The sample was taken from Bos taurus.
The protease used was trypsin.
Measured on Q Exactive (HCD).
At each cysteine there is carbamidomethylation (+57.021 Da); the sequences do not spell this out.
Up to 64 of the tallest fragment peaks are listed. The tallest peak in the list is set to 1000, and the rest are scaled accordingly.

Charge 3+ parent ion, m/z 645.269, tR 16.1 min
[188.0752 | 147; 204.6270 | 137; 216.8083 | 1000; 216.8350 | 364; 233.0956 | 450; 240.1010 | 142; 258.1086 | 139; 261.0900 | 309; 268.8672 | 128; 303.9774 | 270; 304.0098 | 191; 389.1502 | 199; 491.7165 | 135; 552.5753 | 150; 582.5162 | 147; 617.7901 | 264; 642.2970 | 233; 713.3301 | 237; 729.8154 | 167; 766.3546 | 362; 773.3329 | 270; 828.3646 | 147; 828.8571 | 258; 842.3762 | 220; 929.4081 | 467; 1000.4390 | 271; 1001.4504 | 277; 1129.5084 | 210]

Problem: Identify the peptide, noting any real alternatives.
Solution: MEQSSGGQEASEANSHER, probability 0.99

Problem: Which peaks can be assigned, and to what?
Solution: a2 at 233.0956; EQ internal at 258.1086; b2 at 261.0900; b3 at 389.1502; y9-18^2 at 491.7165; y5 at 642.2970; y6 at 713.3301; y14^2 at 729.8154; y15^2 at 773.3329; y16-18^2 at 828.3646; y16-17^2 at 828.8571; y7 at 842.3762; y8 at 929.4081; y9 at 1000.4390; y9 iso1 at 1001.4504

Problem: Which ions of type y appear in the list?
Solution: y5, y6, y7, y8, y9, y14 and y15.

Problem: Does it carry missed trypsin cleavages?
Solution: Missed sites: 0.

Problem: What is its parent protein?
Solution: Pyridoxal-dependent decarboxylase domain-containing protein 1 (PDXDC1, A7MBC2), residues 733 to 750.